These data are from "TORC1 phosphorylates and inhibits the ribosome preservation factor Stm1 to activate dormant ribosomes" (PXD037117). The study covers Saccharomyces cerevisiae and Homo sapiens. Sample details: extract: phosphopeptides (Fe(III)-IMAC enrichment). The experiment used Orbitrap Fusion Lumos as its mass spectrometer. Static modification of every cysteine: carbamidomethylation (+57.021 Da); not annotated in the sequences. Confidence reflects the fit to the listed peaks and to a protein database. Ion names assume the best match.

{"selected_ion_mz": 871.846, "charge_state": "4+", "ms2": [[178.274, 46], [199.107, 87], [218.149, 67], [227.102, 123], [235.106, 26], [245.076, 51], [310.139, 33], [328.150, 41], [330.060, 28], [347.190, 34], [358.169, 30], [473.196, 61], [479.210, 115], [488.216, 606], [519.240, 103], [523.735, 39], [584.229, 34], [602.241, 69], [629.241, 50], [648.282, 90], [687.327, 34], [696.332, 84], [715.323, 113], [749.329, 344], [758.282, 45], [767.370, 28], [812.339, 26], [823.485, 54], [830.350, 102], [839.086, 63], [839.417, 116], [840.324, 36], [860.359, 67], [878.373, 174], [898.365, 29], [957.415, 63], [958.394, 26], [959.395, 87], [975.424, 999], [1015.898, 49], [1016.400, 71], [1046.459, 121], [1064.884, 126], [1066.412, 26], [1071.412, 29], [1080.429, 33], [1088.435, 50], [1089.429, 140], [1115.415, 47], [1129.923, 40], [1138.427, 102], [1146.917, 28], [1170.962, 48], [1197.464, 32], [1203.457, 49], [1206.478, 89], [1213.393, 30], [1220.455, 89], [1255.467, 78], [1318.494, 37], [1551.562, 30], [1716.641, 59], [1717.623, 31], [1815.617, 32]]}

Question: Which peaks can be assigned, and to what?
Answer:
mz,ion
218.15,y(2) +AK
347.19,y(3) +E
519.24,y(5) +GD
648.28,y(6) +E
749.33,y(7) +T
878.37,y(8) +E
975.42,y(9) +P
488.22,y(9)++
1046.46,y(10) +A
523.74,y(10)++
358.17,b(4)
473.20,b(5) +D
602.24,b(6) +E
715.32,b(7) +I
830.35,b(8) +D
959.40,b(9) +E
1088.44,b(10) +E
1203.46,b(11) +D
1318.49,b(12) +D
1064.88,b(19)++
1138.43,b(20)++ +F
1255.47,b(22)++ +YA
860.36,y(8)-H2O
957.42,y(9)-H2O
958.39,y(9)-NH3
479.21,y(9)-H2O++
584.23,b(6)-H2O
812.34,b(8)-H2O
1071.41,b(10)-NH3
1716.64,b(16)-H3PO4
1015.90,b(19)-H3PO4++
1089.43,b(20)-H3PO4++
1170.96,b(21)-H3PO4++
1206.48,b(22)-H3PO4++
687.33,a(7)
199.11,internal-PE-CO
227.10,internal-PE
235.11,internal-YA
245.08,internal-DE
310.14,internal-PET-H2O
328.15,internal-PET
629.24,internal-PETEGD
1016.40,b(19)-H3PO4++ M+1
1717.62,b(16)-H3PO4 M+1

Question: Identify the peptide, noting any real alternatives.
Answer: GGKDDEIDEEDDS(ph)EEAKADFYAPETEGDEAK
Conf.: firm

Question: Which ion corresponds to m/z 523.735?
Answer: Peak m/z 523.735 -> y(10)++: the last 10 residues (APETEGDEAK), charge 2+.

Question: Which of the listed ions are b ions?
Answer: b4, b5, b6, b7, b8, b9, b10, b11, b12, b19, b20 and b22.

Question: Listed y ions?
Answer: y2, y3, y5, y6, y7, y8, y9 and y10.